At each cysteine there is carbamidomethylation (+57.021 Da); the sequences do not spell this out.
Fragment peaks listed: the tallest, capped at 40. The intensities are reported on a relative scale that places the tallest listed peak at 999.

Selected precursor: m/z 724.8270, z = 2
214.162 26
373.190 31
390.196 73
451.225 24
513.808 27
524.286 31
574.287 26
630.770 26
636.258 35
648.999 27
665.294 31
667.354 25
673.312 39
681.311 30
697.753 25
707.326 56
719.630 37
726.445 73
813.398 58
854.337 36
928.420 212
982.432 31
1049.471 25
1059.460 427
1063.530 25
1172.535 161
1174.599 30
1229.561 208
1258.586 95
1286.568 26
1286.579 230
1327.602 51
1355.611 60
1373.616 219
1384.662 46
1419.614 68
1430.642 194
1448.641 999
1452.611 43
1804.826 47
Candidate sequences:
1. TAIHTAAM[+15.9949]DMLGGSG - near certain, 99%
Elemental formula: C58H97N17O22S2; Monoisotopic mass: 1447.6436 Da; Mass error: -2.8 ppm; Cleavages seen: 9 of 14; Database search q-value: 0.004; Neutral mass: 1447.639 Da; Residues whose order the peaks leave open: T1-T5, A7-M8
Peak labels: 390.196 [y(5)], 636.258 [y(7)], 854.337 [y(9)], 524.286 [b(5)], 813.398 [b(8)], 928.420 [b(9)], 1059.460 [b(10)], 1172.535 [b(11)], 1229.561 [b(12)], 1286.579 [b(13)], 1373.616 [b(14)], 665.294 [y(14)-18(2+)], 1355.611 [b(14)-18], 1258.586 [a(13)], 1448.641 [prec]

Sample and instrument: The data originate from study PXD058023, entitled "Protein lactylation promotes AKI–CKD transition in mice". The biological source of the sample is Mus musculus. Sample conditions: material: kidney. The enzyme used for digestion was trypsin. Instrument | timsTOF Pro. Processing: isotope clusters collapsed and converted to charge 1; other peaks left as measured.